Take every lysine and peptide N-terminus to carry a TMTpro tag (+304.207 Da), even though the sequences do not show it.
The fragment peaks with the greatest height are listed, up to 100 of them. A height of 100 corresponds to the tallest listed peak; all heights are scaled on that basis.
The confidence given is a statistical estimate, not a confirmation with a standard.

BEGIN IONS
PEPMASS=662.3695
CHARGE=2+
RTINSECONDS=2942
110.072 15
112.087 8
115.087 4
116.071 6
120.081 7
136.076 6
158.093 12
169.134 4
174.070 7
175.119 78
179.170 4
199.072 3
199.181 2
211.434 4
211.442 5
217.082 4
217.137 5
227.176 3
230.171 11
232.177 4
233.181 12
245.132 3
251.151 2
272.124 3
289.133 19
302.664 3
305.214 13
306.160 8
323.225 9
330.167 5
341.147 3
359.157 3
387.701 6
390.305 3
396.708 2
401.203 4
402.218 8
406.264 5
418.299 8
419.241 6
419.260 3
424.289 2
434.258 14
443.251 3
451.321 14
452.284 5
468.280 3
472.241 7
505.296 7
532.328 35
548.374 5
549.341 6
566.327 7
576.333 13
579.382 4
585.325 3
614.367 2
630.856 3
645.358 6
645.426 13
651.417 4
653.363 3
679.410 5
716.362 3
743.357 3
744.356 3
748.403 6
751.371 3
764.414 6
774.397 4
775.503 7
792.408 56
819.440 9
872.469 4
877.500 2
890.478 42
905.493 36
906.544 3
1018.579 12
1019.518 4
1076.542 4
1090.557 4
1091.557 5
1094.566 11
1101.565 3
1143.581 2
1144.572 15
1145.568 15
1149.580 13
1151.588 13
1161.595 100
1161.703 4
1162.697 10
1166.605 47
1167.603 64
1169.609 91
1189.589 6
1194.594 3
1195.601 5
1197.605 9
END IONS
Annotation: {"112.09": "imm. R-NH3", "158.09": "y1-NH3+", "175.12": "y1+", "289.13": "y2-NH3+", "305.21": "whole tag", "306.16": "y2+", "330.17": "SEL internal", "359.16": "AASE internal", "401.20": "ASEL internal", "402.22": "y3-NH3+", "406.26": "a1+", "419.24": "y3+", "434.26": "b1+", "443.25": "SELL internal", "505.30": "b2+", "532.33": "y4+", "576.33": "b3+", "645.36": "b4-H2O+", "653.36": "prec-H2O++", "748.40": "y6+", "764.41": "a5+", "774.40": "b5-H2O+", "792.41": "b5+", "819.44": "y7+", "872.47": "y8-H2O+", "877.50": "a6+", "890.48": "y8+", "905.49": "b6+", "1018.58": "b7+"}
Top hit: EAASELLMR (prob. 0.99)
Modifications: only the fixed ones
Bond coverage: 7 of 8
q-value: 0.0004
Protein's organism: Mus musculus
Neutral mass: 1322.724 Da
Residues whose order the peaks leave open: S4-E5

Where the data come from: Sample: Mus musculus. The enzyme used for digestion was trypsin. Which instrument and fragmentation? Q Exactive HF-X and HCD.